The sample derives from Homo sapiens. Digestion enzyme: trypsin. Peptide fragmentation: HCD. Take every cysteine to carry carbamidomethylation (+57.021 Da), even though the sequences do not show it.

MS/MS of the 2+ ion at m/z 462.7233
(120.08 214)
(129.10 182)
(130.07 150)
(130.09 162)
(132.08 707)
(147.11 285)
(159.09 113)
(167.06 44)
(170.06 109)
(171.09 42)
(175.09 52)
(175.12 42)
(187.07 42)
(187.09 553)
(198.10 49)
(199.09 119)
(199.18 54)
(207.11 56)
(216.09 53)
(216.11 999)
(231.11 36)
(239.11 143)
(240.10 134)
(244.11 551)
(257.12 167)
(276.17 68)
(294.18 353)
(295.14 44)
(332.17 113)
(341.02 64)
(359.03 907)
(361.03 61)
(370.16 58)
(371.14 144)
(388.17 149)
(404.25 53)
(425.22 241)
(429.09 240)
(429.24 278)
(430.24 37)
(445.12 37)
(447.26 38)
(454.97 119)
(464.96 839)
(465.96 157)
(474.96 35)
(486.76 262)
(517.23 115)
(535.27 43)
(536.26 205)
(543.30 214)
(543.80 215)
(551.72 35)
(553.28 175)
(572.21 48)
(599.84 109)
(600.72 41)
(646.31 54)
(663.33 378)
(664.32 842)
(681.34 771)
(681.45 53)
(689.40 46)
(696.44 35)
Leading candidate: GWQQMFK (99%)
Mass error: -0.3 ppm
Intensity explained: 42%
Cleavages seen: 5 of 6
Protein match: Major histocompatibility complex class I-related protein 1 (MR1, Q95460)
Location: 90-96
Measured neutral mass: 923.432 Da
Residues the ladder does not order: G1-W2
Annotated peaks:
- 216.11: a2
- 664.32: y5-NH3
- 681.34: y5
- 244.11: b2
- 294.18: y2
- 147.11: y1
- 425.22: y3
- 120.08: F immonium
- 536.26: y4-NH3
- 129.10: y1-H2O
- 553.28: y4
- 130.09: y1-NH3
- 388.17: internal QQM
- 159.09: W immonium
- 276.17: y2-H2O
- 535.27: y4-H2O